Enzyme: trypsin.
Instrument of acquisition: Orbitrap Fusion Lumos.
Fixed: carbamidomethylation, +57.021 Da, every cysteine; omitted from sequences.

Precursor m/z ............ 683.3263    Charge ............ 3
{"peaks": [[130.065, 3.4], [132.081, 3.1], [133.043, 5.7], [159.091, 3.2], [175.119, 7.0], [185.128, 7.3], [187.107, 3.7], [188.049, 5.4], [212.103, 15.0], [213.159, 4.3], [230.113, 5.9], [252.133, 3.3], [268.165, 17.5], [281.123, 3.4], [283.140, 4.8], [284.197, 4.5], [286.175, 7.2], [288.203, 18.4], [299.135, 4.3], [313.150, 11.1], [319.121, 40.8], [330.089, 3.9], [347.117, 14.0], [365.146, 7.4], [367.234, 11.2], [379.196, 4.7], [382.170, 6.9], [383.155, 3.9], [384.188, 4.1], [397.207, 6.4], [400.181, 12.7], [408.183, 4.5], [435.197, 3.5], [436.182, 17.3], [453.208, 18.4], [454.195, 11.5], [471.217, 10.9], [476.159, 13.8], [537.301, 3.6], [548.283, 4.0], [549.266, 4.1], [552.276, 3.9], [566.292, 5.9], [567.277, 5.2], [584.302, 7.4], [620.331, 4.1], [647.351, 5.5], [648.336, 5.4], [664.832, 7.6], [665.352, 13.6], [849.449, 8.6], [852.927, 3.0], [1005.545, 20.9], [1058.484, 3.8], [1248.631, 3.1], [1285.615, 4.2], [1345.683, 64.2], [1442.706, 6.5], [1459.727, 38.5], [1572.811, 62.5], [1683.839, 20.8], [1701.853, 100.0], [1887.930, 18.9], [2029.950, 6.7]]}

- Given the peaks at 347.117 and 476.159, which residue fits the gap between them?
  The gap equals 129.042 and corresponds to glutamate (E), which has a residue mass of 129.043.

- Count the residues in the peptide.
  Length: 16 residues.

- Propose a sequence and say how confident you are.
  {"CWELNPQDRPSFTELR": 0.99}

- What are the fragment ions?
  a1	133.043
immonium W	159.091
y1	175.119
internal NP	212.103
y2	288.203
a2	319.121
b2	347.117
b3	476.159
y9-17(2+)	552.276
y5-18	647.351
y5-17	648.336
y11-17(2+)	664.832
y7	849.449
y8	1005.545
y10	1248.631
y11	1345.683
y12-17	1442.706
y12	1459.727
y13	1572.811
y14-18	1683.839
y14	1701.853
y15	1887.930

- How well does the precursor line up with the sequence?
  Using the theoretical m/z of 683.3267, one obtains an error of -0.5 ppm.

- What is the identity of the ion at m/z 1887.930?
  Assignment for m/z 1887.930: y15, i.e. the last 15 residues (WELNPQDRPSFTELR), charge 1+.